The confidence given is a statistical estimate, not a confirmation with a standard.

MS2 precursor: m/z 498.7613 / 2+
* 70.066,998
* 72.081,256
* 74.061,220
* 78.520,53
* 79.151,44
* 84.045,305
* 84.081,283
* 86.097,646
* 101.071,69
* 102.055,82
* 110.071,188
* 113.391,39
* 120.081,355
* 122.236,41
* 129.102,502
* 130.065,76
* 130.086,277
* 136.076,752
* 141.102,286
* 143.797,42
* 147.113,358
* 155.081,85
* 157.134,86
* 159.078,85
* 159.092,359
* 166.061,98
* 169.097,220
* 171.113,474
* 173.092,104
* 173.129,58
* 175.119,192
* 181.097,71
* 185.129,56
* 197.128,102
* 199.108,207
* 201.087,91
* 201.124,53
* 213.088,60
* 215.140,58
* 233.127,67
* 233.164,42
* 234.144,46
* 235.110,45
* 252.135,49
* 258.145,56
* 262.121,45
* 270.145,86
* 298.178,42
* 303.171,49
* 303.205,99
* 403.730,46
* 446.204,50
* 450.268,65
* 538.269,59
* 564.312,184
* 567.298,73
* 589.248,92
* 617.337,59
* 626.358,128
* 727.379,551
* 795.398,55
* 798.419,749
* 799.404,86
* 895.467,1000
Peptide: TPAYNFGVK
P(correct): 99%
Close rivals: -
Modified residues: none | Molecular formula: C47H69N11O13 | Calculated mass: 995.5076 Da | Precursor mass error: +0.4 ppm | Matched intensity: 67% | Bonds covered: 7 of 8 | Protein: Increased loss of mitochondrial DNA protein 1 (SMACR_03668, A0A8S9A125) | Position in protein: 248-256
Fragment ions:
70.066	imm. P
72.081	imm. V
74.061	a1+
84.081	imm. K-NH3
120.081	imm. F
129.102	y1-H2O+
130.086	y1-NH3+
136.076	imm. Y
141.102	internal PA-CO
147.113	y1+
169.097	internal PA
171.113	a2+
181.097	b2-H2O+
199.108	b2+
235.110	internal AY
252.135	b3-H2O+
262.121	internal NF
270.145	b3+
303.205	y3+
446.204	internal PAYN
450.268	y4+
564.312	y5+
727.379	y6+
798.419	y7+
895.467	y8+

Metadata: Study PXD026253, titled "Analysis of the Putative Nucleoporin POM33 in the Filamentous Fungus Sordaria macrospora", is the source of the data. The material is from Sordaria macrospora. Sample conditions: material: mycelium; medium: biomalt maize medium (BMM), liquid; time: 3 days growth; extract: anti-TagRFP-T pulldown, in-gel tryptic digest. The peptides result from digestion with trypsin. Source instrument: Q Exactive HF. These are deconvoluted peaks, so an ion of higher charge, the precursor included, can appear at its 1+ m/z.